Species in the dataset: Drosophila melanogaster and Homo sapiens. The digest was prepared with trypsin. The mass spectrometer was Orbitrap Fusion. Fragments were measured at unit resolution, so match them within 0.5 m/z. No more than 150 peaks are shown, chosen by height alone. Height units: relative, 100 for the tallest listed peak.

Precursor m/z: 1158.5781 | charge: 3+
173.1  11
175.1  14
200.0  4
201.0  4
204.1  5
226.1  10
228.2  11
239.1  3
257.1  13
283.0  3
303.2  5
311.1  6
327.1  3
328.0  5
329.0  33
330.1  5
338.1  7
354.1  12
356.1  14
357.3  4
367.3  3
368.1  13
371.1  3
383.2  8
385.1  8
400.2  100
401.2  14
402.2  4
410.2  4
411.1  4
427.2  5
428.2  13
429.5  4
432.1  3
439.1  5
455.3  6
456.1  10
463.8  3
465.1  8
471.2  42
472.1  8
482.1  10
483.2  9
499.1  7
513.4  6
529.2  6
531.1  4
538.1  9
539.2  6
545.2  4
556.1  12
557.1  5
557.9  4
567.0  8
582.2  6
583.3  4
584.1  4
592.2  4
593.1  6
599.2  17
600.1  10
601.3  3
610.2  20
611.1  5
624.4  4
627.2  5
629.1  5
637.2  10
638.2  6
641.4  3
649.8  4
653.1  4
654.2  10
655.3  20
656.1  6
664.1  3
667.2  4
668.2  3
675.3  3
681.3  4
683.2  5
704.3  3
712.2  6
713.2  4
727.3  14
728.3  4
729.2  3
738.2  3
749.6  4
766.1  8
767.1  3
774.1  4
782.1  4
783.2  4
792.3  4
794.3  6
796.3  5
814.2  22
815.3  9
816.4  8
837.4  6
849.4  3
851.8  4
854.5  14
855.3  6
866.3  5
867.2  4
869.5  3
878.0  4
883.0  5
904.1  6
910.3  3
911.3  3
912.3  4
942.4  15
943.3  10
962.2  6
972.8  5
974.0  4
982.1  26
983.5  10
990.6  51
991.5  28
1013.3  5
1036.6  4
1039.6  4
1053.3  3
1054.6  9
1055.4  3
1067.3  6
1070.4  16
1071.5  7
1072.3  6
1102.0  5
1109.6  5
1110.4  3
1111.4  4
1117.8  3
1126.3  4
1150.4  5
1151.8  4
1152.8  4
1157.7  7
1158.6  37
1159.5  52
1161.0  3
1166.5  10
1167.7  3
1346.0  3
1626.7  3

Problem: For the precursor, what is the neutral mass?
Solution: 3472.712 Da [(m/z − 1.00728) × 3].

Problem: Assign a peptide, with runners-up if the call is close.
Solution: TVQVQVQAQQQQQPQQQQATQQQSQQAPQR
Conf.: very high

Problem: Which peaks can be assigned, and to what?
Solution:
- y3, 400.2
- y17^2, 990.6
- y4, 471.2
- b3, 329.0
- y7, 814.2
- b6, 655.3
- y5, 599.2
- y9, 1070.4
- y8, 942.4
- y3 13C, 401.2
- b8, 854.5
- y1, 175.1
- y6, 727.3
- b4, 428.2
- b5, 556.1
- a2, 173.1
- b6-H2O, 637.2
- y8 13C, 943.3
- b5-H2O, 538.1
- y7 13C, 815.3
- y18^2, 1054.6
- y4 13C, 472.1
- y9 13C, 1071.5
- b6 13C, 656.1
- b8 13C, 855.3
- b5 13C, 557.1
- y2, 303.2
- y6 13C, 728.3
- b7, 783.2
- b2, 201.0
- b4-H2O, 410.2
- y14, 1626.7
- b10, 1110.4

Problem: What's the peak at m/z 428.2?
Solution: m/z 428.2 is identified as b4, representing the first 4 residues (TVQV), charge 1+.

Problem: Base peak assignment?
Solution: m/z 400.2 = y3; the last 3 residues (PQR), charge 1+.